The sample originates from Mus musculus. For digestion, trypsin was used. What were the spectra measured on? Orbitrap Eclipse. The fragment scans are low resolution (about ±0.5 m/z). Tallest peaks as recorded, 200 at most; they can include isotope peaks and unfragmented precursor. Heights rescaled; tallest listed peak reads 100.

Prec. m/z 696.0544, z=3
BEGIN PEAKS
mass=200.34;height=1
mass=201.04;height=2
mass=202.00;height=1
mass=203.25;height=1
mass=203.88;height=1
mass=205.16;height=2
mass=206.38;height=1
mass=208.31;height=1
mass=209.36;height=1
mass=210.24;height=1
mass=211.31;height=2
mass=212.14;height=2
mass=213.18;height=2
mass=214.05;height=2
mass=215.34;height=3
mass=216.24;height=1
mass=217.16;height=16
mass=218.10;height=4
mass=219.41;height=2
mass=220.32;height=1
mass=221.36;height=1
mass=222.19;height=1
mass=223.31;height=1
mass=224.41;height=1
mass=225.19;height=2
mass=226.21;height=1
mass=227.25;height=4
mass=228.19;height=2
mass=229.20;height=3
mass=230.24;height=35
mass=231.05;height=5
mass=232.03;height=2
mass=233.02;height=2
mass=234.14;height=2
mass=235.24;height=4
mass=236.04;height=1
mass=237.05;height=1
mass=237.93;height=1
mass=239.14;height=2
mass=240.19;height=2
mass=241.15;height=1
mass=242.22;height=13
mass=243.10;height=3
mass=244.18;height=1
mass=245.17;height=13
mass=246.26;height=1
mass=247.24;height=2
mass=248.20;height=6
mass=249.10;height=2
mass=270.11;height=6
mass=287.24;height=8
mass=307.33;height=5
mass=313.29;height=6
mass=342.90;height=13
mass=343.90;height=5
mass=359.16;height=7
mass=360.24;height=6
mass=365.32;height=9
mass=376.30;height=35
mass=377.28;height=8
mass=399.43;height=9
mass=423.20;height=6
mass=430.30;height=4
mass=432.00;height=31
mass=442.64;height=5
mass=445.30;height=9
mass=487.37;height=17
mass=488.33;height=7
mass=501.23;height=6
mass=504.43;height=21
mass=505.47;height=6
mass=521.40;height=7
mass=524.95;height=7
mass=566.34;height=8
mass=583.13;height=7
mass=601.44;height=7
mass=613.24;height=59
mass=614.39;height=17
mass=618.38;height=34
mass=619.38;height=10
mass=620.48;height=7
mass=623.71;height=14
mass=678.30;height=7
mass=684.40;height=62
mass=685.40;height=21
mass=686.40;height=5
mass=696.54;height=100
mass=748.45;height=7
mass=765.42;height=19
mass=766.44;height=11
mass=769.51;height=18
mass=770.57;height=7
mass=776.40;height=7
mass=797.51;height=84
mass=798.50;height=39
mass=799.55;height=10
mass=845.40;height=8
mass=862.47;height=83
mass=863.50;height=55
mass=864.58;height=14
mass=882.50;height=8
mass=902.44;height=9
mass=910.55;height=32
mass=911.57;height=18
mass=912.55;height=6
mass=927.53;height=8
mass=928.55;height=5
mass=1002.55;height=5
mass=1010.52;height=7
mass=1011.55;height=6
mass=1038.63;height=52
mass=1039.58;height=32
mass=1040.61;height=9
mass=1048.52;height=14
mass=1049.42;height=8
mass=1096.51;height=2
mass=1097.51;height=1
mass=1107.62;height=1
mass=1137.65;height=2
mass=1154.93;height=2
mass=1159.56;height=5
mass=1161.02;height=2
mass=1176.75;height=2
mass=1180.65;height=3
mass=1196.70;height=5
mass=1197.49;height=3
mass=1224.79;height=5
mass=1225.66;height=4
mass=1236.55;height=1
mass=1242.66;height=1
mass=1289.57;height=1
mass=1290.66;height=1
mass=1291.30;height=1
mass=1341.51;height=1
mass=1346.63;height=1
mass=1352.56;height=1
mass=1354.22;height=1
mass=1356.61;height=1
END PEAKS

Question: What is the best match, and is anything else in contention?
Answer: [+229.1629]-GPNDALLQWPFNQK[+229.1629] (99%)

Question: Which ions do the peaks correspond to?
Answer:
* 376.30 = y(1)
* 504.43 = y(2)
* 618.38 = y(3)
* 765.42 = y(4)
* 862.47 = y(5)
* 432.00 = y(5) 2+
* 1048.52 = y(6)
* 524.95 = y(6) 2+
* 1176.75 = y(7)
* 287.24 = b(1)
* 684.40 = b(5)
* 342.90 = b(5) 2+
* 797.51 = b(6)
* 399.43 = b(6) 2+
* 910.55 = b(7)
* 1038.63 = b(8)
* 1224.79 = b(9)
* 487.37 = y(2)-NH3
* 601.44 = y(3)-NH3
* 748.45 = y(4)-NH3
* 845.40 = y(5)-NH3
* 769.51 = a(6)
* 613.24 = b(4) or b(9) 2+
* 377.28 = y(1) isotope
* 488.33 = y(2)-NH3 isotope
* 505.47 = y(2) isotope
* 619.38 = y(3) isotope
* 685.40 = b(5) isotope
* 766.44 = y(4) isotope
* 798.50 = b(6) isotope
* 863.50 = y(5) isotope
* 911.57 = b(7) isotope
* 1039.58 = b(8) isotope
* 1049.42 = y(6) isotope
* 1225.66 = b(9) isotope

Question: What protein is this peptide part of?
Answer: TNF receptor-associated factor 2 (Traf2, P39429), residues 416 to 429.

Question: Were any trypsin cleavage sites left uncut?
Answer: None.

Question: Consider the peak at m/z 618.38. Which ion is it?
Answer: m/z 618.38 is identified as y(3), representing the last 3 residues (NQK), charge 1+.

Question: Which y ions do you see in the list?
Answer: y1, y2, y3, y4, y5, y6 and y7.